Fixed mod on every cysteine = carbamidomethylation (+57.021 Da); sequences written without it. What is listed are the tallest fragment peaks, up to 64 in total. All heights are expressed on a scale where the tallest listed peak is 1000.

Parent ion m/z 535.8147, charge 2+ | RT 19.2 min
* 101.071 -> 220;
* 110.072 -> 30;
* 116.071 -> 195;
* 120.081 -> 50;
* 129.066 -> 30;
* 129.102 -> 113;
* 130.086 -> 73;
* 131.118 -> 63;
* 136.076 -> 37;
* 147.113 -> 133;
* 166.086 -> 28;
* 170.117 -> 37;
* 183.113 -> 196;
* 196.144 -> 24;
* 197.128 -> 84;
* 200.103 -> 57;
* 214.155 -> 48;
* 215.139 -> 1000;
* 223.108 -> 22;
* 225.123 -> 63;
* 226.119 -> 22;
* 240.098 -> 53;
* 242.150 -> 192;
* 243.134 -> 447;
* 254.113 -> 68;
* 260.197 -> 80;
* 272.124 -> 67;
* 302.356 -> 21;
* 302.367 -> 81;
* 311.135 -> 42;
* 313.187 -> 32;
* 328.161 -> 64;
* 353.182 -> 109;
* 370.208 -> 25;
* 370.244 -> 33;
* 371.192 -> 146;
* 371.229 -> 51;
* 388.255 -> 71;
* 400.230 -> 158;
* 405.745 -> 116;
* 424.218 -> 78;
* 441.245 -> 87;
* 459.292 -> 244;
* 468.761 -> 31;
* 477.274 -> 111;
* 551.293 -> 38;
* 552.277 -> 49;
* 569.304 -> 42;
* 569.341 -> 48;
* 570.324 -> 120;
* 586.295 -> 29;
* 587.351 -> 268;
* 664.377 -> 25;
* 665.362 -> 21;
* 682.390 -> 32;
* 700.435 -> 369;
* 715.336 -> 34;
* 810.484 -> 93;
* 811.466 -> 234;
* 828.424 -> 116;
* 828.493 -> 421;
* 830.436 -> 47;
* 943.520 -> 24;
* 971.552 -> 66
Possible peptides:
1) VE[+14.0157]QIQAQIK [90%]
Modifications: methylation on E2; Mass error: +1.6 ppm; Share of listed intensity explained: 72%; Bond coverage: 8 of 8; Precursor neutral mass: 1069.615 Da; Order not shown by the fragments: none
Fragment matches: y1+ at 147.113 | y2+ at 260.197 | y3+ at 388.255 | y4+ at 459.292 | y5+ at 587.351 | y6+ at 700.435 | y7+ at 828.493 | y8+ at 971.552 | b2+ at 243.134 | b3+ at 371.192 | y1-H2O+ at 129.102 | y1-NH3+ at 130.086 | y3-H2O+ at 370.244 | y3-NH3+ at 371.229 | y5-NH3+ at 570.324 | y7-NH3+ at 811.466 | y8-H2O++ at 477.274 | b2-H2O+ at 225.123 | b3-H2O+ at 353.182 | b6-H2O+ at 665.362 | a2+ at 215.139 | internal QA at 200.103 | internal QI-CO at 214.155 | internal QI at 242.150 | internal E[+14.0157]Q-H2O at 254.113 | internal E[+14.0157]Q at 272.124 | internal IQA at 313.187 | internal QAQ at 328.161 | internal QIQ at 370.208 | internal QIQA at 441.245 | Q immonium at 101.071

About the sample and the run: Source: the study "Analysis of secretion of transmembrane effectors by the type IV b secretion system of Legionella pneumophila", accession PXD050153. Derived from Legionella pneumophila. Protein digestion was performed with trypsin. Spectra from Q Exactive, fragmentation method HCD.